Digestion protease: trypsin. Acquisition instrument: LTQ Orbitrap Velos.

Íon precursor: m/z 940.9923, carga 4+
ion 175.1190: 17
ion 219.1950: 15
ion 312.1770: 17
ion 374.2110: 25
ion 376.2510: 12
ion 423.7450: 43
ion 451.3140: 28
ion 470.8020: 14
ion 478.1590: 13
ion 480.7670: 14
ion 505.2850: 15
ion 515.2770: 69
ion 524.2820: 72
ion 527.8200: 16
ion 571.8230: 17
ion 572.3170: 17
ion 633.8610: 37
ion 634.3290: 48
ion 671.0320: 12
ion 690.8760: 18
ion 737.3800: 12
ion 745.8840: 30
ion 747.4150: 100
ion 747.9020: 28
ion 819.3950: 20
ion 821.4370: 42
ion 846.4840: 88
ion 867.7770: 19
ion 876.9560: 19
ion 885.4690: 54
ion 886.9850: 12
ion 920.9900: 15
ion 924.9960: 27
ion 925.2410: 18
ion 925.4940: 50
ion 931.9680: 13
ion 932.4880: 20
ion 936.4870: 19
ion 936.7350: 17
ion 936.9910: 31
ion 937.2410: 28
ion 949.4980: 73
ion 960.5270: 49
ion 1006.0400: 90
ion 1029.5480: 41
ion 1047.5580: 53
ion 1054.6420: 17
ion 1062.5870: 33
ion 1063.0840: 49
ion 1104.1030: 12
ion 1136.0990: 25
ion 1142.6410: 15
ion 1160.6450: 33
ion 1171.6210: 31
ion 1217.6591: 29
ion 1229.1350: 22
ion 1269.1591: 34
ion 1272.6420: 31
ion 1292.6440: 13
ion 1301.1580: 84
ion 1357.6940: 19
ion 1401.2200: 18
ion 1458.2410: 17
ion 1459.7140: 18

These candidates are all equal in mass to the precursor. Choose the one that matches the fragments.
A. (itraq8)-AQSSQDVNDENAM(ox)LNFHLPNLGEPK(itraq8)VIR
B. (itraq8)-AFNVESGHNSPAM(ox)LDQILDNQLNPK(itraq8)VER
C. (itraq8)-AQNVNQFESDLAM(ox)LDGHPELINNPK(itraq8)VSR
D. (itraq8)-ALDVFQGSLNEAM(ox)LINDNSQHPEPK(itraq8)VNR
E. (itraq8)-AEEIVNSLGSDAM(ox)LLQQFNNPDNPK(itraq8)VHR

(itraq8)-AEEIVNSLGSDAM(ox)LLQQFNNPDNPK(itraq8)VHR, candidate E. The number of matched b and y ions is 2 for A, 2 for B, 2 for C, 2 for D and 32 for E.

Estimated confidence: secure
Matched peaks: {"b4+": 747.4150, "y14++": 1006.0400, "b5+": 846.4840, "y20++": 1301.1580, "y13++": 949.4980, "y12++": 885.4690, "b7+": 1047.5580, "p-CH4SO++++ iso2": 925.4940, "b6+": 960.5270, "y15++ iso1": 1063.0840, "b3+": 634.3290, "y11++": 821.4370, "b7-H2O+": 1029.5480, "y8++": 633.8610, "y20-CH4SO++": 1269.1591, "y15++": 1062.5870, "b8+": 1160.6450, "p-NH3++++ iso1": 936.9910, "y19++": 1272.6420, "y17++": 1171.6210, "b9+": 1217.6591, "y10++": 747.9020, "p-NH3++++ iso2": 937.2410, "p-CH4SO++++": 924.9960, "y16++": 1136.0990, "int M(ox)LL": 374.2110, "y18++": 1229.1350, "p-H2O++++": 936.4870, "y20+++": 867.7770, "y12-NH3++": 876.9560, "y21++": 1357.6940, "y9++": 690.8760, "y22++": 1401.2200, "p-CH4SO++++ iso1": 925.2410, "y23++": 1458.2410, "y2+": 312.1770, "y1+": 175.1190, "p-NH3++++": 936.7350, "y6+": 1054.6420, "y6++": 527.8200, "b2+": 505.2850, "b8-H2O+": 1142.6410, "y5++": 470.8020, "y20-NH3++": 1292.6440, "y16-CH4SO++": 1104.1030, "b1+": 376.2510, "y14+++": 671.0320}